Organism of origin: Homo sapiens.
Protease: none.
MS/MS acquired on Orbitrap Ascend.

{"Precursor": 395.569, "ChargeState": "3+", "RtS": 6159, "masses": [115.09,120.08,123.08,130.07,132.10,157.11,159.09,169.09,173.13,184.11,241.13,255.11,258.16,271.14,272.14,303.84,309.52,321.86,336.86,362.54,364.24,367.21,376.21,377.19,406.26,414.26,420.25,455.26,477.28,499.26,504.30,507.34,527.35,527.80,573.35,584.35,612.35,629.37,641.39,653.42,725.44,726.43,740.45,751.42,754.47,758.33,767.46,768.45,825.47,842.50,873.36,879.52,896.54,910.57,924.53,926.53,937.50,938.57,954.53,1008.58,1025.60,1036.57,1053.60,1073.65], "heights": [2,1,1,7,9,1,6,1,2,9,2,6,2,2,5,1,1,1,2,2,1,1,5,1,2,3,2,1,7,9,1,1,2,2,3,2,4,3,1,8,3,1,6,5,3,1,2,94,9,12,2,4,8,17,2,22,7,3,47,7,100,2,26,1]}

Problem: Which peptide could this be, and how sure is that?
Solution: DRLNLRWVL, probability 99%

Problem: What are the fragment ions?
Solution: y(1) at 132.10, immonium W at 159.09, b(2)-NH3 at 255.11, b(2) at 272.14, b(3)-H2O at 367.21, b(6)-NH3++ at 376.21, b(4) at 499.26, y(4) at 573.35, a(5) at 584.35, b(5) at 612.35, a(6) at 740.45, b(6)-NH3 at 751.42, b(6) at 768.45, a(7) at 926.53, b(7)-NH3 at 937.50, b(7) at 954.53, a(8) at 1025.60, b(8)-NH3 at 1036.57, b(8) at 1053.60

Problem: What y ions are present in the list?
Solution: y1 and y4.